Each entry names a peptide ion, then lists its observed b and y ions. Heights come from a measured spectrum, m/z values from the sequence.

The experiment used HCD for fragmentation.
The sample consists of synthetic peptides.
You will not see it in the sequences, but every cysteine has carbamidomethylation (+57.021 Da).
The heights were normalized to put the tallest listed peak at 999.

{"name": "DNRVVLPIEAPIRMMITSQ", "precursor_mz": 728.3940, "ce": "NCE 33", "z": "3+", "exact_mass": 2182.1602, "peaks": [[147.08, 999, "y1"], [230.08, 26, "b2"], [234.11, 575, "y2"], [335.16, 135, "y3"], [349.20, 35, "b6^2"], [386.18, 28, "b3"], [397.73, 287, "b7^2"], [448.24, 27, "y4"], [454.27, 32, "b8^2"], [485.25, 29, "b4"], [518.79, 70, "b9^2"], [538.78, 22, "y9^2"], [554.31, 30, "b10^2"], [584.32, 99, "b5"], [697.40, 378, "b6"], [737.43, 65, "b13^2"], [794.45, 11, "b7"], [802.95, 58, "b14^2"], [866.42, 22, "y7"], [868.47, 250, "b15^2"], [907.54, 90, "b8"], [925.01, 228, "b16^2"], [975.54, 214, "b17^2"], [979.51, 23, "y8"], [1019.05, 136, "b18^2"], [1036.58, 92, "b9"], [1076.56, 171, "y9"], [1107.62, 42, "b10"], [1147.60, 40, "y10"], [1276.64, 38, "y11"]]}

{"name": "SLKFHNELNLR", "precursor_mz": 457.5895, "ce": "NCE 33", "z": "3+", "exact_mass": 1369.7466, "peaks": [[175.12, 390, "y1"], [201.12, 183, "b2"], [288.20, 129, "y2"], [307.18, 52, "b5^2"], [364.20, 174, "b6^2"], [402.25, 490, "y3"], [428.72, 114, "b7^2"], [448.24, 947, "y7^2"], [476.29, 52, "b4"], [485.26, 21, "b8^2"], [515.33, 613, "y4"], [521.78, 358, "y8^2"], [585.82, 934, "y9^2"], [613.35, 141, "b5"], [642.36, 118, "y10^2"], [644.37, 492, "y5"], [727.39, 21, "b6"], [758.42, 999, "y6"], [895.47, 352, "y7"], [1042.54, 180, "y8"]]}

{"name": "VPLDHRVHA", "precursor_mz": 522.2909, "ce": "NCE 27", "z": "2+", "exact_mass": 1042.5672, "peaks": [[197.13, 80, "b2"], [227.11, 69, "y2"], [326.18, 38, "y3"], [424.23, 60, "y7^2"], [425.24, 76, "b4"], [472.76, 999, "y8^2"], [477.77, 249, "b8^2"], [619.34, 160, "y5"], [734.37, 128, "y6"], [847.45, 183, "y7"]]}

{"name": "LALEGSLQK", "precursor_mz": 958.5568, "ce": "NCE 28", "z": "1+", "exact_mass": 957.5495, "peaks": [[185.13, 125, "b2"], [275.17, 281, "y2"], [298.21, 105, "b3"], [388.26, 544, "y3"], [427.26, 165, "b4"], [475.29, 346, "y4"], [532.31, 999, "y5"], [571.31, 508, "b6"], [661.35, 579, "y6"], [684.39, 351, "b7"], [774.44, 611, "y7"], [812.45, 369, "b8"], [845.47, 125, "y8"]]}

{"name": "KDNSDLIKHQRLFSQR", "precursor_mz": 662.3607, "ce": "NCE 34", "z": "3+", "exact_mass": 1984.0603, "peaks": [[175.12, 530, "y1"], [244.13, 99, "b2"], [303.18, 47, "y2"], [467.76, 52, "y7^2"], [536.29, 146, "y8^2"], [537.28, 62, "y4"], [560.23, 75, "b5"], [600.34, 250, "y9^2"], [650.36, 107, "y5"], [656.88, 175, "y10^2"], [713.43, 605, "y11^2"], [770.94, 248, "y12^2"], [814.46, 320, "y13^2"], [871.48, 658, "y14^2"], [914.49, 32, "b8"], [928.99, 999, "y15^2"]]}

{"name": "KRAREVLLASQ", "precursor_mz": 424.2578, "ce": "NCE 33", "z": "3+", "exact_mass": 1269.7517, "peaks": [[147.08, 420, "y1"], [234.11, 188, "y2"], [256.67, 11, "b4^2"], [305.15, 6, "y3"], [321.20, 57, "b5^2"], [370.73, 49, "b6^2"], [427.27, 333, "b7^2"], [483.81, 759, "b8^2"], [512.34, 6, "b4"], [519.33, 999, "b9^2"], [562.85, 416, "b10^2"], [740.45, 4, "b6"], [853.54, 11, "b7"], [966.62, 9, "b8"]]}

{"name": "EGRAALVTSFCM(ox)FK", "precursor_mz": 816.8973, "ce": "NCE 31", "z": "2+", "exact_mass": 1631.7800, "peaks": [[147.11, 717, "y1"], [294.18, 999, "y2"], [343.17, 308, "b3"], [349.20, 34, "b7^2"], [399.73, 58, "b8^2"], [414.21, 79, "b4"], [441.22, 357, "y3"], [443.24, 93, "b9^2"], [485.25, 152, "b5"], [596.79, 79, "b11^2"], [598.33, 387, "b6"], [601.25, 251, "y4"], [697.40, 889, "b7"], [748.32, 145, "y5"], [752.38, 469, "y13^2"], [798.45, 604, "b8"], [835.35, 202, "y6"], [885.48, 513, "b9"], [936.40, 323, "y7"], [1032.55, 788, "b10"], [1035.46, 177, "y8"], [1148.55, 71, "y9"], [1192.58, 526, "b11"], [1219.58, 56, "y10"], [1290.62, 81, "y11"], [1339.61, 247, "b12"], [1486.68, 98, "b13"]]}

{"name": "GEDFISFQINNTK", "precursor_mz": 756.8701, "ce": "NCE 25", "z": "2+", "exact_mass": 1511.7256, "peaks": [[147.11, 74, "y1"], [187.07, 106, "b2"], [248.16, 52, "y2"], [302.10, 300, "b3"], [362.20, 55, "y3"], [449.17, 290, "b4"], [476.25, 178, "y4"], [476.25, 178, "y8^2"], [562.25, 199, "b5"], [589.33, 136, "y5"], [606.32, 20, "y10^2"], [649.28, 44, "b6"], [717.39, 169, "y6"], [728.36, 46, "y12^2"], [864.46, 278, "y7"], [951.49, 999, "y8"], [1064.57, 242, "y9"], [1211.64, 37, "y10"], [1326.67, 43, "y11"]]}

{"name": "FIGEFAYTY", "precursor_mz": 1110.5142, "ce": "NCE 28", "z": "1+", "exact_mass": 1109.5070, "peaks": [[182.08, 30, "y1"], [261.16, 454, "b2"], [283.13, 325, "y2"], [318.18, 270, "b3"], [446.19, 210, "y3"], [447.22, 910, "b4"], [517.23, 35, "y4"], [594.29, 416, "b5"], [664.30, 170, "y5"], [665.33, 999, "b6"], [793.34, 26, "y6"], [828.39, 576, "b7"], [850.36, 61, "y7"], [929.44, 329, "b8"], [963.45, 23, "y8"]]}

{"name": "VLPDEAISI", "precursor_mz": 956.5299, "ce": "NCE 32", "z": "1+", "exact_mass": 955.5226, "peaks": [[132.10, 14, "y1"], [213.16, 175, "b2"], [219.13, 142, "y2"], [332.22, 38, "y3"], [554.28, 114, "b5"], [625.32, 999, "b6"], [738.40, 106, "b7"], [744.38, 349, "y7"], [825.44, 26, "b8"], [857.46, 27, "y8"]]}

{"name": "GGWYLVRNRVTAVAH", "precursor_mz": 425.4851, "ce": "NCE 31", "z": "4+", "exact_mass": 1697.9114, "peaks": [[115.05, 56, "b2"], [156.08, 455, "y1"], [227.11, 55, "y2"], [299.17, 4, "y6^2"], [301.13, 18, "b3"], [326.18, 11, "y3"], [374.89, 24, "y10^3"], [377.22, 4, "y7^2"], [397.22, 7, "y4"], [412.58, 106, "y11^3"], [434.24, 7, "y8^2"], [466.94, 999, "y12^3"], [498.27, 15, "y5"], [528.96, 323, "y13^3"], [547.97, 53, "y14^3"], [561.83, 6, "y10^2"], [597.34, 8, "y6"], [618.37, 13, "y11^2"], [699.90, 17, "y12^2"]]}

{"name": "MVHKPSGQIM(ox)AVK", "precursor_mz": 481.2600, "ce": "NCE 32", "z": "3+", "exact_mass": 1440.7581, "peaks": [[147.11, 364, "y1"], [231.12, 166, "b2"], [246.18, 95, "y2"], [317.22, 121, "y3"], [368.18, 179, "b3"], [433.22, 107, "b8^2"], [464.25, 127, "y4"], [489.76, 185, "b9^2"], [496.27, 35, "b4"], [537.80, 221, "y10^2"], [563.28, 97, "b10^2"], [577.34, 149, "y5"], [598.80, 111, "b11^2"], [606.33, 326, "y11^2"], [655.87, 81, "y12^2"], [762.42, 50, "y7"], [849.45, 84, "y8"], [946.50, 999, "y9"], [1074.60, 45, "y10"]]}

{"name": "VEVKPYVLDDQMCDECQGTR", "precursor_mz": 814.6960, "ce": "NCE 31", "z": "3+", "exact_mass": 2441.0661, "peaks": [[175.12, 150, "y1"], [229.12, 590, "b2"], [276.17, 68, "y2"], [328.19, 105, "b3"], [333.19, 304, "y3"], [456.28, 41, "b4"], [461.25, 208, "y4"], [464.78, 21, "b8^2"], [513.19, 82, "y8^2"], [522.29, 39, "b9^2"], [578.71, 27, "y9^2"], [579.81, 56, "b10^2"], [621.28, 335, "y5"], [716.40, 148, "b6"], [750.32, 380, "y6"], [815.47, 994, "b7"], [865.35, 617, "y7"], [928.55, 143, "b8"], [1025.38, 999, "y8"], [1043.58, 84, "b9"], [1057.95, 16, "y17^2"], [1156.42, 388, "y9"], [1284.48, 33, "y10"], [1286.66, 87, "b11"], [1399.50, 43, "y11"], [1417.70, 21, "b12"], [1514.53, 33, "y12"]]}

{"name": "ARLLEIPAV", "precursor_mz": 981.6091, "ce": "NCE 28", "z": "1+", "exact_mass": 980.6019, "peaks": [[228.15, 107, "b2"], [286.18, 320, "y3"], [399.26, 102, "y4"], [454.31, 105, "b4"], [583.36, 999, "b5"], [696.44, 949, "b6"], [864.53, 148, "b8"]]}